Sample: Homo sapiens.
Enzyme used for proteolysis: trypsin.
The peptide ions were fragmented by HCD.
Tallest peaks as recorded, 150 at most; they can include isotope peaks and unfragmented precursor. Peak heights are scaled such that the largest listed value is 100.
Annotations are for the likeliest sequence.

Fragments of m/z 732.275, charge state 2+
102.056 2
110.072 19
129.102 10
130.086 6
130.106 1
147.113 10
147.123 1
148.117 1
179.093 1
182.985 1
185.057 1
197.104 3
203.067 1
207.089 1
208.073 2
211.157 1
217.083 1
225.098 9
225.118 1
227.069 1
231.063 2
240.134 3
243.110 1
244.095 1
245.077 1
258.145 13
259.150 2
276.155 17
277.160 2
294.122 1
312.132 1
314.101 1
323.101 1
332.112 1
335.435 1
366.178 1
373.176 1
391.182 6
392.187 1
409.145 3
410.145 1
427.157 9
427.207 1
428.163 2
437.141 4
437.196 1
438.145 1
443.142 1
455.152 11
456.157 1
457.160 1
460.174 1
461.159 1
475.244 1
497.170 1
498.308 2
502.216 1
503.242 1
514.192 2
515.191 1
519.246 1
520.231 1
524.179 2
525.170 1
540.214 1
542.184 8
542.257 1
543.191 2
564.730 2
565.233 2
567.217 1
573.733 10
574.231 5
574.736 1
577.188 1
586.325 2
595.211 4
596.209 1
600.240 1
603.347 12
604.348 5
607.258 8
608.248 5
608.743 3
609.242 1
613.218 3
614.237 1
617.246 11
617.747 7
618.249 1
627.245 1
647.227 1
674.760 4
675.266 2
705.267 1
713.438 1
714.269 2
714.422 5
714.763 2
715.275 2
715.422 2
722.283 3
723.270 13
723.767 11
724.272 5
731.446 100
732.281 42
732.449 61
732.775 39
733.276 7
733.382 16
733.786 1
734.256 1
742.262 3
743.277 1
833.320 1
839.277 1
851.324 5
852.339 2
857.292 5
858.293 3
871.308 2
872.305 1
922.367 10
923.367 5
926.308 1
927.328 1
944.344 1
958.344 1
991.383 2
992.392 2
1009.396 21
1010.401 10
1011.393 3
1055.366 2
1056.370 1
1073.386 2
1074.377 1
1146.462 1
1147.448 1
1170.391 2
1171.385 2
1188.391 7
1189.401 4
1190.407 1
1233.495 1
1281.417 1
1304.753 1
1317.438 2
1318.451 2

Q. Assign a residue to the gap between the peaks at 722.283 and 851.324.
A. Here the gap is 129.041, a match for glutamate (E) with its residue mass of 129.043.

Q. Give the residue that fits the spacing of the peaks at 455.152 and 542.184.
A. For a gap of 87.032, the match is serine (S), with residue mass 87.032.

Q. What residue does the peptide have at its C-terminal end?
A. K = lysine.

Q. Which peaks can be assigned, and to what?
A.
ion	m/z
y1 +K	147.113
y2 +E	276.155
y3 +D	391.182
y4 +E	520.231
y5 +S	607.258
y6 +D	722.283
y7 +E	851.324
y8 +A	922.367
y9 +S	1009.396
y10 +H	1146.462
y10^2+	573.733
y11 +S	1233.495
y11^2+	617.246
y12^2+ +D	674.760
b2 +DD	231.063
b4 +SH	455.152
b5 +S	542.184
b6 +A	613.218
b7 +E	742.262
b8 +D	857.292
b11 +SED	1188.391
b12 +E	1317.438
y1-H2O	129.102
y1-NH3	130.086
y2-H2O	258.145
y3-H2O	373.176
y4-H2O	502.216
y7-H2O	833.320
y9-H2O	991.383
y10-H2O^2+	564.730
y11-H2O^2+	608.248
b4-H2O	437.141
b5-H2O	524.179
b6-H2O	595.211
b8-H2O	839.277
b9-H2O	926.308
b10-H2O	1055.366
b11-H2O	1170.391
a2	203.067
a4	427.157
a5	514.192
a7	714.269
precursor-H2O^2+	723.270
int SH-CO	197.104
int SH-H2O	207.089
int SE	217.083
int SH	225.098
int ED-H2O	227.069
int ED	245.077
int SHS-H2O	294.122
int SHS	312.132
imm E	102.056
imm H	110.072
y1-H2O 13C	130.106
y1 13C	148.117
y2-H2O 13C	259.150
y2 13C	277.160
y3 13C	392.187
a4 13C	428.163
b4-H2O 13C	438.145
b4 13C	456.157
b4 13C2	457.160
a5 13C	515.191
b5 13C	543.191
y10-H2O^2+ 13C	565.233
y10^2+ 13C	574.231
y10^2+ 13C2	574.736
b6-H2O 13C	596.209
y11^2+ 13C	617.747
y11^2+ 13C2	618.249
y12^2+ 13C	675.266
a7 13C	715.275
precursor-H2O^2+ 13C	723.767
precursor-H2O^2+ 13C2	724.272
b8 13C	858.293
y8 13C	923.367
y9-H2O 13C	992.392
y9 13C	1010.401
b10-H2O 13C	1056.370
b11-H2O 13C	1171.385
b11 13C	1189.401
b11 13C2	1190.407
b12 13C	1318.451

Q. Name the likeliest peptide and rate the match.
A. DDSHSAEDSEDEK (firm, 99%)